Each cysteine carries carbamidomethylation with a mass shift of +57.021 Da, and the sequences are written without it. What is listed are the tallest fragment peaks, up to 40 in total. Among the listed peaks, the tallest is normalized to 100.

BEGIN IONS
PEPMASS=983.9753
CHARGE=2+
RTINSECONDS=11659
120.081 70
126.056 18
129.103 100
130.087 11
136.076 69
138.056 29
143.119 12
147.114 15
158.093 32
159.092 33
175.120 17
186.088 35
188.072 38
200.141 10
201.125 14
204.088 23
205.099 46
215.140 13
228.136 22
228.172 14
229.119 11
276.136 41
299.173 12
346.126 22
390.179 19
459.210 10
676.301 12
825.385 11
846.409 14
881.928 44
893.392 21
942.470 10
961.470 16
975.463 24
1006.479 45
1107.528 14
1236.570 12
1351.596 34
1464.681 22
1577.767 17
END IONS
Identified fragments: y1 +W 205.099, y2 +A 276.136, y3 +N 390.179, y8 961.470, b2 +VK 228.172, b7 893.392, b8 +I 1006.479, b9 +T 1107.528, b10 +E 1236.570, b11 +D 1351.596, b11 2+ 676.301, b12 +L 1464.681, b13 +L 1577.767, b14 2+ +N 846.409, b15 2+ +A 881.928, p-NH3 2+ 975.463, NA-CO internal 158.093, NA internal 186.088, LN-CO internal 200.141, DL-CO internal 201.125, IT internal 215.140, LN internal 228.136, DL internal 229.119, LNA internal 299.173, TED internal 346.126, ITED internal 459.210, imm. Y 136.076, imm. W 159.092
Candidates: {"VKYEDEEITEDLLNAW": "99%"}
Modifications: none
Elemental formula: C88H131N19O32
Intensity explained: 66%
Bond coverage: 10 of 15
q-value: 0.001
From protein: Protein disulfide-isomerase (PDI, Q9GPH2)
Precursor neutral mass: 1965.936 Da
Specificity: one end was not made by the enzyme
Order not shown by the fragments: V1-K2, Y3-E7

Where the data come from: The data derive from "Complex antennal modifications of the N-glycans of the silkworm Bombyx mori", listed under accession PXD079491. The analysed material came from Bombyx mori. The sample: extract: HILIC glycopeptide enrichment, trypsin in-solution digest. Peptides were generated by digestion with trypsin. The mass spectrometer used was Q Exactive HF, with HCD as the fragmentation method.